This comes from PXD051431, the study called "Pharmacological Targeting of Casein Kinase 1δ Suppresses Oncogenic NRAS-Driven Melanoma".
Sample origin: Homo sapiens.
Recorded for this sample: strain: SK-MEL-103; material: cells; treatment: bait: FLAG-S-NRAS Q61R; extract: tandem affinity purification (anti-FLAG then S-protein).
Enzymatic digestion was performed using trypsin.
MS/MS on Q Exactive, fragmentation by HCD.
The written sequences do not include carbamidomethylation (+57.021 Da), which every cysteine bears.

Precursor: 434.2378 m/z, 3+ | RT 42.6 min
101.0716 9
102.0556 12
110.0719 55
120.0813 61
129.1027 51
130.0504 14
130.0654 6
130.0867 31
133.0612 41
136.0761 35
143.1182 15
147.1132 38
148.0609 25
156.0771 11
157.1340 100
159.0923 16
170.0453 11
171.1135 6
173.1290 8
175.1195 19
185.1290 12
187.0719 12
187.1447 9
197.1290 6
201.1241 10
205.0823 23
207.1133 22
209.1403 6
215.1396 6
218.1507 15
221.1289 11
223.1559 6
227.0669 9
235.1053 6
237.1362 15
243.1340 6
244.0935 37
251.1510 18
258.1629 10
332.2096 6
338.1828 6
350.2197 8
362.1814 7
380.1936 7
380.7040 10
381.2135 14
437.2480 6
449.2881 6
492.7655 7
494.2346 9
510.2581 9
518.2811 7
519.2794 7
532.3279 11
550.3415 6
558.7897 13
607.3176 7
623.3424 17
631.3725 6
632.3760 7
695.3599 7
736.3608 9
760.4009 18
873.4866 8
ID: AIDQLHLEYAK, probability 99%
Elemental formula: C59H93N15O18
Mass error: +7.1 ppm
Bonds covered: 8 of 10
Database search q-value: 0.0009
From protein: Alpha-actinin-4 (ACTN4, O43707)
Location: 525-535
Taxon: Homo sapiens
Observed mass: 1299.692 Da
Specificity: one end was not made by the enzyme
Stretches of unproven order: A1-I2, D3-Q4
Fragment ions: a2 = 157.1340; imm. H = 110.0719; y1-H2O = 129.1027; y1 = 147.1132; imm. Y = 136.0761; y1-NH3 = 130.0867; y6 = 760.4009; y5 = 623.3424; y2 = 218.1507; y3 = 381.2135; y9++ = 558.7897; b2 = 185.1290; imm. E = 102.0556; y6++ = 380.7040; y2-NH3 = 201.1241; y4 = 510.2581; int DQLH = 494.2346; imm. Q = 101.0716; y7 = 873.4866; y8-NH3++ = 492.7655; int HLE-H2O = 362.1814; int HLE = 380.1936; y7++ = 437.2480